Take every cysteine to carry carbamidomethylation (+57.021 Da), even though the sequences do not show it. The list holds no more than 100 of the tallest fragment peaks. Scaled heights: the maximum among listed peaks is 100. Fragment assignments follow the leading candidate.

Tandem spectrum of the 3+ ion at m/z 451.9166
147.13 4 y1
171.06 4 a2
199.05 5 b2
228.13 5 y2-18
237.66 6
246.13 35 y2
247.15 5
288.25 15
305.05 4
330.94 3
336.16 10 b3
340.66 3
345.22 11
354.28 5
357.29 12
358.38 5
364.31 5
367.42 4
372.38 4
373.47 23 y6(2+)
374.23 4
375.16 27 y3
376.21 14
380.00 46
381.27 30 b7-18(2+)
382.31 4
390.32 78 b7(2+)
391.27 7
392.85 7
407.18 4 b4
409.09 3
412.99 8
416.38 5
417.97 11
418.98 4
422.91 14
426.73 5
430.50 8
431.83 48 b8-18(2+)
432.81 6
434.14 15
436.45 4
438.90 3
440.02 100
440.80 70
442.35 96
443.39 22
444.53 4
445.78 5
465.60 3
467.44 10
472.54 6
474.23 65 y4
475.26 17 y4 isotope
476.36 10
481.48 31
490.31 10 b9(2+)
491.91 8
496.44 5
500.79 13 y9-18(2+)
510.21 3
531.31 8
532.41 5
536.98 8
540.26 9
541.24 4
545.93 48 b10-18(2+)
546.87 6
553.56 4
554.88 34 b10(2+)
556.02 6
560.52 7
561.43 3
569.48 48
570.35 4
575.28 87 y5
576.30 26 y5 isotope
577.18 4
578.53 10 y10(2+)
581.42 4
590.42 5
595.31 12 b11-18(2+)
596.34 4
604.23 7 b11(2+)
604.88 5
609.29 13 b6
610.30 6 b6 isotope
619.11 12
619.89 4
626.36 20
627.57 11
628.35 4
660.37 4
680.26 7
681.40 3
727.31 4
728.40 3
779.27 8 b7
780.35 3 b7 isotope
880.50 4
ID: VVHASDK(+42.01)TVEVK (0.99)
Mods: acetylation on K7
Formula: C59H100N16O20
Calculated mass: 1352.7300 Da
Cleavages seen: 9 of 11
Protein match: Histone acetyltransferase p300 (EP300, Q09472)
Protein's organism: Homo sapiens
Neutral mass: 1352.728 Da

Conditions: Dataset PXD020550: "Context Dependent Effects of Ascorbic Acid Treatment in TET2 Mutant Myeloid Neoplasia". Source organism: Homo sapiens. The digesting enzyme was trypsin. How were the spectra acquired? On LTQ Orbitrap Elite, using CID. The fragment scans are low resolution (about ±0.5 m/z).